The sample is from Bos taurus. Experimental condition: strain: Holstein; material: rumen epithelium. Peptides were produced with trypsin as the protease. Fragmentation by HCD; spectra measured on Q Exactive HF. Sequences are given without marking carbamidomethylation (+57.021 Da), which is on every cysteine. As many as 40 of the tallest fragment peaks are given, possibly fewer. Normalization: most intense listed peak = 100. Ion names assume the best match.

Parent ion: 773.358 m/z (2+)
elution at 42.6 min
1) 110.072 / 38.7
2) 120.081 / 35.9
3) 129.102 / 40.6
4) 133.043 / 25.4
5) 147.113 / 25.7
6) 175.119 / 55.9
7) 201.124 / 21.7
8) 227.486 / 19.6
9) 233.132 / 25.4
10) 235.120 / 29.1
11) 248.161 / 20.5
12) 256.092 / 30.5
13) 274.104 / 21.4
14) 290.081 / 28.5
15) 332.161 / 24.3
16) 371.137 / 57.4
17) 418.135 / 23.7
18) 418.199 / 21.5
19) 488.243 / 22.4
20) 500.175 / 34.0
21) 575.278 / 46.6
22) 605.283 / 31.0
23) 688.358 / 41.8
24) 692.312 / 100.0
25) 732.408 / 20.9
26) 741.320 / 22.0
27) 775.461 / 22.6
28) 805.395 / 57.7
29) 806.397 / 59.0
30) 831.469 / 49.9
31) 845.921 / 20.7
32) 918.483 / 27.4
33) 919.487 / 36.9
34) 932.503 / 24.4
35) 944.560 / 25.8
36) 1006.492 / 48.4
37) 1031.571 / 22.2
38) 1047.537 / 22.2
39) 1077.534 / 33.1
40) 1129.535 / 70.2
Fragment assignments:
y1 +R	175.119
y5	605.283
y6 +S	692.312
y7 +I	805.395
y8 +L	918.483
b3 +(-17.03)-QVC	371.137
b4 +E	500.175
b6 +QL	741.320
int. CEQ	418.135
imm. C(cam)	133.043
y7 13C	806.397
Peptide call: (-17.03)-QVCEQLISGQMNR
ID confidence: 0.99
Matched intensity: 36%
Bonds covered: 7 of 12
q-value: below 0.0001
Stretches of unproven order: Q1-C3, G9-N12
Another precursor seems to contribute: VIGHPDIVINNAAGNFISPSER (3+), giving y4 488.243, y5 575.278, y6 688.358, b8 831.469, y9 1006.492, y10 1077.534